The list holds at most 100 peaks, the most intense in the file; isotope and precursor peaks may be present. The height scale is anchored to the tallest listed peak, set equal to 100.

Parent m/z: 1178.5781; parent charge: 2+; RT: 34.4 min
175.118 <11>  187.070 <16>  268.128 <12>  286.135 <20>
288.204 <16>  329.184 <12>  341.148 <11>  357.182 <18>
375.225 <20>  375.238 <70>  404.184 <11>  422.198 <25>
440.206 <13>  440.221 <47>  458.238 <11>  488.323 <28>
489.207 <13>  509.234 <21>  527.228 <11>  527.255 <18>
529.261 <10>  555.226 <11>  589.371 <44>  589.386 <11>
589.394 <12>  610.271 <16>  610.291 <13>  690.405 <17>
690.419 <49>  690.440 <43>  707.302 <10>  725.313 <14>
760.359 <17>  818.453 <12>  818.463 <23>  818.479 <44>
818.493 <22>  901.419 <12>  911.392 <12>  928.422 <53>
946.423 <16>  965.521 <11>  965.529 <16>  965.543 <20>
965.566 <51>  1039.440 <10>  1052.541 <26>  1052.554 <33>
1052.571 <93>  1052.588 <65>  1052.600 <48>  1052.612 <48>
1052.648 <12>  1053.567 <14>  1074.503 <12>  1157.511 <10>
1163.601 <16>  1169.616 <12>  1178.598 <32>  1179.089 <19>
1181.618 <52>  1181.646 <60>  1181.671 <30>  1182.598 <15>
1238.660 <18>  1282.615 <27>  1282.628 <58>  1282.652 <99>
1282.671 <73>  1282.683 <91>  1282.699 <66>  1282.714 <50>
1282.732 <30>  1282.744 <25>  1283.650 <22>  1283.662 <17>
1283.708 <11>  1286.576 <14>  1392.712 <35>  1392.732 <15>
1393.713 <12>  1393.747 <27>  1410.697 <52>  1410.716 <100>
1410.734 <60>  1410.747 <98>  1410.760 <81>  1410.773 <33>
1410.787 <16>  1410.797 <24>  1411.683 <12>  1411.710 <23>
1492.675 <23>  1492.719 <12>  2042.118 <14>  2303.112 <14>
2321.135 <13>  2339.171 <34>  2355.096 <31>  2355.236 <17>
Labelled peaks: [(175.12, "y1"), (288.20, "y2"), (375.24, "y3"), (488.32, "y4"), (589.37, "y5"), (690.42, "y6"), (818.48, "y7"), (965.54, "y8"), (1052.57, "y9"), (1181.62, "y10"), (1282.67, "y11"), (1410.72, "y12"), (187.07, "b2"), (286.14, "b3"), (357.18, "b4"), (760.36, "b8"), (946.42, "b9"), (1074.50, "b10"), (1163.60, "y10-H2O"), (1392.71, "y12-H2O"), (268.13, "b3-H2O"), (440.22, "b5-H2O"), (527.26, "b6-H2O"), (928.42, "b9-H2O"), (1157.51, "b11-H2O"), (1286.58, "b12-H2O"), (329.18, "a4"), (1393.71, "y12-H2O isotope")]
Proposed peptides:
  EGVATSTNWQTESFQTTLSLR (prob. 0.99)
PTMs: none | Elemental formula: C101H158N28O37 | Precursor error: +3.1 ppm | Matched intensity: 32% | Backbone bonds with an ion: 16 of 20 | Neutral mass: 2355.142 Da | Order not fixed by the main ion series: E1-G2, T5-N8

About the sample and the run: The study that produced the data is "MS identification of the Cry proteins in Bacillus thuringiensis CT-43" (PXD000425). The sample was obtained from Bacillus thuringiensis. Sample conditions: strain: CT-43. Digestion was done with trypsin.